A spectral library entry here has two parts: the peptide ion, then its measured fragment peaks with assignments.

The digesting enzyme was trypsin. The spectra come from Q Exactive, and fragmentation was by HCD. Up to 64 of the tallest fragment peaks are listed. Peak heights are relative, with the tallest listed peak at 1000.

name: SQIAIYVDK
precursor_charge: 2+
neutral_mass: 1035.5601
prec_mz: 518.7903
mass: [110.072, 120.081, 129.103, 131.081, 136.076, 143.118, 147.113, 149.045, 156.077, 159.077, 159.092, 164.034, 167.056, 171.113, 181.061, 183.150, 185.128, 188.070, 188.104, 199.071, 205.097, 208.075, 216.098, 221.085, 223.063, 225.044, 235.119, 239.095, 240.135, 249.159, 253.129, 262.140, 263.139, 277.154, 281.051, 283.031, 298.213, 299.062, 326.966, 329.182, 344.976, 348.190, 355.069, 359.028, 361.210, 366.213, 378.167, 398.218, 415.037, 433.712, 447.260, 462.222, 481.273, 524.272, 558.233, 614.293, 621.280, 637.355, 643.319, 653.300, 671.315, 708.391, 761.377, 821.480]
height: [49, 27, 51, 14, 52, 17, 24, 119, 53, 12, 13, 12, 277, 21, 40, 13, 18, 34, 12, 27, 12, 11, 161, 27, 40, 28, 31, 79, 12, 18, 66, 41, 14, 12, 112, 16, 21, 1000, 11, 15, 226, 28, 21, 145, 32, 11, 13, 16, 165, 16, 11, 16, 14, 46, 12, 12, 12, 24, 16, 11, 40, 66, 14, 52]
ann: [null, null, "y1-H2O", null, "imm Y", null, "y1", null, null, null, null, null, null, null, null, null, null, null, "a2", "b2-NH3", null, null, "b2", null, null, null, null, null, null, null, null, "y2", null, null, null, null, null, null, null, "b3", null, null, null, null, "y3", null, null, null, null, null, null, null, null, "y4", null, null, null, "y5", null, null, null, "y6", null, "y7"]
Conf.: firm, 99%

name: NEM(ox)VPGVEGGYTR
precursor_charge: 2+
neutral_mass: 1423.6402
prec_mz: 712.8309
mass: [110.072, 115.086, 129.103, 136.076, 155.082, 159.093, 165.069, 175.119, 195.077, 199.071, 207.419, 207.443, 212.103, 216.098, 219.116, 226.084, 226.119, 243.109, 244.093, 247.111, 254.150, 259.075, 276.101, 277.086, 287.069, 299.134, 309.120, 327.130, 358.146, 373.117, 374.101, 375.170, 383.194, 386.138, 391.128, 404.150, 462.202, 468.233, 474.199, 490.196, 539.250, 553.271, 577.796, 681.324, 682.315, 732.387, 838.406, 861.445, 862.437, 863.446, 917.438, 918.429, 928.481, 935.458, 960.506, 961.513, 1034.519, 1047.539, 1048.541, 1049.541, 1117.567, 1147.601, 1148.625, 1181.551]
height: [43, 14, 38, 25, 24, 17, 41, 42, 18, 16, 14, 22, 25, 32, 88, 18, 16, 14, 150, 32, 26, 36, 42, 19, 53, 44, 17, 50, 18, 79, 48, 15, 22, 19, 475, 17, 44, 82, 30, 34, 19, 95, 20, 17, 76, 16, 56, 16, 15, 17, 22, 36, 32, 1000, 14, 16, 80, 36, 44, 69, 17, 19, 44, 16]
ann: [null, null, null, "imm Y", "int. PG", null, null, "y1", null, null, null, null, null, "a2", "int. M(ox)V-CO", "b2-H2O", null, null, "b2", "int. M(ox)V", "int. VPG", "int. EM(ox)-H2O", null, "int. EM(ox)", null, null, null, "b3-CH4SO", null, "b3-H2O", "b3-NH3", null, "int. PGVE", null, "b3", null, null, "y9++", null, "b4", null, "y5", null, null, "y6", null, "y8", null, null, null, "y9-H2O", "y9-NH3", null, "y9", null, null, "y10", null, null, null, "y11-CH4SO", null, null, "y11"]
Conf.: firm, 99%

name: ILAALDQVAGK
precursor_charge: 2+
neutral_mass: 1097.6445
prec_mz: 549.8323
mass: [110.072, 115.087, 120.081, 129.102, 130.066, 130.086, 136.076, 143.082, 147.113, 156.077, 157.134, 159.078, 159.092, 166.087, 170.060, 175.119, 183.113, 185.129, 186.124, 197.129, 199.181, 201.124, 204.135, 215.139, 225.124, 227.175, 233.165, 239.095, 243.135, 244.093, 253.119, 253.191, 256.166, 268.166, 275.172, 286.142, 296.161, 298.212, 300.156, 301.927, 314.173, 339.167, 341.255, 343.161, 353.183, 357.175, 369.250, 371.193, 374.241, 414.197, 428.215, 485.275, 499.252, 502.301, 556.279, 570.325, 598.321, 599.316, 617.324, 630.297, 730.409, 801.447, 872.483, 985.576]
height: [113, 48, 123, 139, 75, 42, 102, 68, 73, 37, 142, 28, 77, 72, 31, 149, 35, 298, 29, 43, 1000, 44, 109, 47, 33, 540, 31, 32, 60, 52, 38, 43, 116, 35, 183, 41, 77, 243, 28, 35, 53, 42, 28, 41, 33, 82, 62, 42, 121, 27, 48, 57, 70, 102, 27, 30, 73, 36, 173, 86, 189, 267, 718, 107]
ann: [null, "int. AA-CO", null, "y1-H2O", null, "y1-NH3", null, "int. AA", "y1", null, "int. LA-CO", null, null, null, null, null, null, "int. LA", "y2-H2O", null, "a2", null, "y2", null, null, "b2", null, null, null, "int. DQ", null, null, "int. LAA", null, "y3", null, null, "b3", "y6-H2O++", null, null, null, "a4", "int. DQV", null, "int. LDQ", "b4", "int. AALD", "y4", "int. DQVA", "int. ALDQ", "y5-NH3", null, "y5", null, null, null, "y6-H2O", "y6", null, "y7", "y8", "y9", "y10"]
Conf.: firm, 99%